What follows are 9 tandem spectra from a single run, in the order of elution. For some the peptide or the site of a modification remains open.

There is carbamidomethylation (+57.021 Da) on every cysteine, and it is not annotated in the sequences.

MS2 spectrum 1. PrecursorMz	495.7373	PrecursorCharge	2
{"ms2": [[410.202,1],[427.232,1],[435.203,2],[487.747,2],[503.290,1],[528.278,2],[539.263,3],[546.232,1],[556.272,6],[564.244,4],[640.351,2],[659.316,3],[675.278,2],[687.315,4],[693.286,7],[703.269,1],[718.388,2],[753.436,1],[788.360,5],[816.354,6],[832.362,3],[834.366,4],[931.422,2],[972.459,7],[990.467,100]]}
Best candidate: [+27.9949]-LREEMER - 85%
Interpreted peaks:
990.467 parent
693.286 y5
556.272 b4
816.354 b6
788.360 a6
687.315 b5
564.244 y4
832.362 y6-NH3
659.316 a5
528.278 a4
675.278 y5-H2O
435.203 y3
427.232 b3
546.232 y4-H2O
410.202 b3-NH3

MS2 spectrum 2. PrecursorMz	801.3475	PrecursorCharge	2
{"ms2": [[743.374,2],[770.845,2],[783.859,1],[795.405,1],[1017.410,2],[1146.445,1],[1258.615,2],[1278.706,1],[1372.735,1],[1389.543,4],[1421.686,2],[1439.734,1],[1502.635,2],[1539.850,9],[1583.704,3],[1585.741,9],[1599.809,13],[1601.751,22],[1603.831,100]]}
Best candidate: VLNEECDQNW[+3.9949]YK - 35%
Interpreted peaks:
1389.543 y10
1502.635 y11
1017.410 y7
1146.445 y8

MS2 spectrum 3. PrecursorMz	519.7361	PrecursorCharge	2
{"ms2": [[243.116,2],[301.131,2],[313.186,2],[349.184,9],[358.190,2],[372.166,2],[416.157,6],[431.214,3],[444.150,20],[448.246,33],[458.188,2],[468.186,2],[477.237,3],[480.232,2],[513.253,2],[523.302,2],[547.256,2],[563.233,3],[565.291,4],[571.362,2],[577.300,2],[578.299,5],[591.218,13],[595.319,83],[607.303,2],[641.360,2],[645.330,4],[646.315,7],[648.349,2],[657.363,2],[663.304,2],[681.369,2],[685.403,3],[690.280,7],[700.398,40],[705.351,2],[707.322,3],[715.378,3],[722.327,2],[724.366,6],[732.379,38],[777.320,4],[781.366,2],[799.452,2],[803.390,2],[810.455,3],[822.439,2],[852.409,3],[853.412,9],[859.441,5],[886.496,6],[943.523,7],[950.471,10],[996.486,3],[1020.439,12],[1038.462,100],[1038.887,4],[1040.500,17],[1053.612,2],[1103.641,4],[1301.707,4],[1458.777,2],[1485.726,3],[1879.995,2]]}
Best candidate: [+27.9949]-DYHFVSSR - 70%
Interpreted peaks:
1038.462 parent
595.319 y5
732.379 y6
448.246 y4
444.150 b3
591.218 b4
349.184 y3
690.280 b5
416.157 a3
578.299 y5-NH3
777.320 b6
577.300 y5-H2O
301.131 int. YH

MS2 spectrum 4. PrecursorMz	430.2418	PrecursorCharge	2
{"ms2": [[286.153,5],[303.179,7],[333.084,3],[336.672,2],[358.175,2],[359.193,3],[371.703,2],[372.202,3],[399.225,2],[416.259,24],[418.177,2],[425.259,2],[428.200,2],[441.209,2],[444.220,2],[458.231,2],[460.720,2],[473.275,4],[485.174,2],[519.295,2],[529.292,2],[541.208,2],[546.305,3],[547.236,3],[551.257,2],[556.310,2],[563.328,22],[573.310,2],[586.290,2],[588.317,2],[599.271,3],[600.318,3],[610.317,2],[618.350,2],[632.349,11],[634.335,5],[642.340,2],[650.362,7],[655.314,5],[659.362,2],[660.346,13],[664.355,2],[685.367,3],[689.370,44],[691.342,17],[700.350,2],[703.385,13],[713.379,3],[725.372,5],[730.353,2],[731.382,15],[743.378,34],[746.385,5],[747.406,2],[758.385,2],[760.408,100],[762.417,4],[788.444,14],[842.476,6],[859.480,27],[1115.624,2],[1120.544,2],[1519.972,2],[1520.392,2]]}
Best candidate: VGAS[-18.0106]FLQR - 75%
Interpreted peaks:
760.408 y7
743.378 y7-NH3
859.480 parent
416.259 y3
563.328 y4
703.385 y6
632.349 y5
303.179 y2
286.153 y2-NH3
546.305 y4-NH3
685.367 b7
444.220 b5
371.703 y7-H2O²⁺

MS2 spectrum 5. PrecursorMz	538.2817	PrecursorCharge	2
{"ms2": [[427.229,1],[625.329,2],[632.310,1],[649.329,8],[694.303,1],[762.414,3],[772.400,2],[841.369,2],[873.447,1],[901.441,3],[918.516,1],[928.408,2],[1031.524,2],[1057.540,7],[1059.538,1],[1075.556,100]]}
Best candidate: [+27.9949]-ERIPTFER - 75%
Interpreted peaks:
1075.556 parent
649.329 y5
901.441 b7
762.414 y6
772.400 b6
625.329 b5
873.447 a7
632.310 y5-NH3
918.516 y7
427.229 b3

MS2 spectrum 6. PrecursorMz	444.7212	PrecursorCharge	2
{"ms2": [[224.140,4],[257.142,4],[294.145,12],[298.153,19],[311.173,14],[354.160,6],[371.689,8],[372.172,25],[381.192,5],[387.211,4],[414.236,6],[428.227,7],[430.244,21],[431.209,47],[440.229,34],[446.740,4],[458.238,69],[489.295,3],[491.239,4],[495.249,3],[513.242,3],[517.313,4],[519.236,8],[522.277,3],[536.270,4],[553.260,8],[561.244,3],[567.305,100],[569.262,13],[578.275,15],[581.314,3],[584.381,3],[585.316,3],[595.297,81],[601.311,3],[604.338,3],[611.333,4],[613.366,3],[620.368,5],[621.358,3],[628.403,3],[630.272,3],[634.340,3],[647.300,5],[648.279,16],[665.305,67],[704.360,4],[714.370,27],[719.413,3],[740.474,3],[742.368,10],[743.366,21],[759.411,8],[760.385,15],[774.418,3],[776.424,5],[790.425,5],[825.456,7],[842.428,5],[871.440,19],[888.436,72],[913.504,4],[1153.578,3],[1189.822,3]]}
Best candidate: not identified

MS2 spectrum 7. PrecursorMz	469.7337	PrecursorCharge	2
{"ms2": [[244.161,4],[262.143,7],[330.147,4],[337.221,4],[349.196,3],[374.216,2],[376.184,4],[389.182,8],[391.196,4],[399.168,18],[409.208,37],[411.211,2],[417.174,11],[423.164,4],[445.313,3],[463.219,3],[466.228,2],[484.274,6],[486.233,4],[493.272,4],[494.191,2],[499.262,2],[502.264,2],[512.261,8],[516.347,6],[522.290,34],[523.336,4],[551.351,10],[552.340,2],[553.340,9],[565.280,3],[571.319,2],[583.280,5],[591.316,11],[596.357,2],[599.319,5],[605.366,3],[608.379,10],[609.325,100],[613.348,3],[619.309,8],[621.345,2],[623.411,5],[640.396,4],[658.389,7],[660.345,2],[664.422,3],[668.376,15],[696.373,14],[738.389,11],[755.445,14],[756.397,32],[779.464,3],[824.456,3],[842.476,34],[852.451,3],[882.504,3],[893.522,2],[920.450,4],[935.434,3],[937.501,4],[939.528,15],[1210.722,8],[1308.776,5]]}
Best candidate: unknown

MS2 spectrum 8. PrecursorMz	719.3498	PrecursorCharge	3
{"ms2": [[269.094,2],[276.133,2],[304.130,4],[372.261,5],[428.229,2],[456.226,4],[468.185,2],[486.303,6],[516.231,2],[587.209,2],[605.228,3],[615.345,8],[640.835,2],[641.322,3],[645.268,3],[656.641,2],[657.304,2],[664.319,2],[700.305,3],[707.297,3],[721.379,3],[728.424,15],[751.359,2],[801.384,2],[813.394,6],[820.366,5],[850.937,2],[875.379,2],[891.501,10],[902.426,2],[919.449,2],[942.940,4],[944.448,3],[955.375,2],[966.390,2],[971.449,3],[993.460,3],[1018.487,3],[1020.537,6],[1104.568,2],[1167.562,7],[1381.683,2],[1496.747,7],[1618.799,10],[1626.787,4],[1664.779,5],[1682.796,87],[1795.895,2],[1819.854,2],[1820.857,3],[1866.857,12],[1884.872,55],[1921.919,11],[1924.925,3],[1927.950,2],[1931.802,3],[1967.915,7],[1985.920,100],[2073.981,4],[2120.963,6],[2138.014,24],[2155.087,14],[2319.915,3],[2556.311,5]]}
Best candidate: GITW[+15.9949]GEDTLM[+15.9949]EYLENPKK - 90%
Interpreted peaks:
1985.920 y16
1682.796 y14
1884.872 y15
728.424 y6
1866.857 y15-H2O
1921.919 y16-CH4SO
1618.799 y14-CH4SO
891.501 y7
615.345 y5
1167.562 y9
1496.747 y12
1967.915 y16-H2O
486.303 y4
1020.537 y8
813.394 y13²⁺
1664.779 y14-H2O
372.261 y3
942.940 y15²⁺
456.226 b4-H2O
304.130 int. TW[+15.9949]
993.460 y16²⁺
971.449 b9-H2O
1381.683 y11
276.133 int. TW[+15.9949]-CO
640.835 y10²⁺

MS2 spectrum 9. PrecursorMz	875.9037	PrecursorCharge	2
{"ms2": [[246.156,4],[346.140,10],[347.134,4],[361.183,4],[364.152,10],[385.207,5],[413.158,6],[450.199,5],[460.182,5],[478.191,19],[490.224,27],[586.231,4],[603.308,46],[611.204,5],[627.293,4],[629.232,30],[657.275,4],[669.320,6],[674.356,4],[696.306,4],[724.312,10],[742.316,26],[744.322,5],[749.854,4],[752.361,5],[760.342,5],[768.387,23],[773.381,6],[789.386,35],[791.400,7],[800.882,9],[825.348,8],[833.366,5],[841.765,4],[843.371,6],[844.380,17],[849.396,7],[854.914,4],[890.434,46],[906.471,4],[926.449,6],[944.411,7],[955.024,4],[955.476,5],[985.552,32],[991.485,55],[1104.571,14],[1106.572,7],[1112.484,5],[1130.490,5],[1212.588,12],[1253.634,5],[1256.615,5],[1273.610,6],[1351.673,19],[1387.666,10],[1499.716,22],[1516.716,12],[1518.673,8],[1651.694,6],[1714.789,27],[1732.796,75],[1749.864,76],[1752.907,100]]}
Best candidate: unidentified

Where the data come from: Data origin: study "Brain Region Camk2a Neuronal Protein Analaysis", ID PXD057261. The specimen is from Mus musculus. Sample details: extract: BONCAT-labelled protein enrichment (DBCO beads). Protein cleavage by trypsin. Which instrument? timsTOF Pro.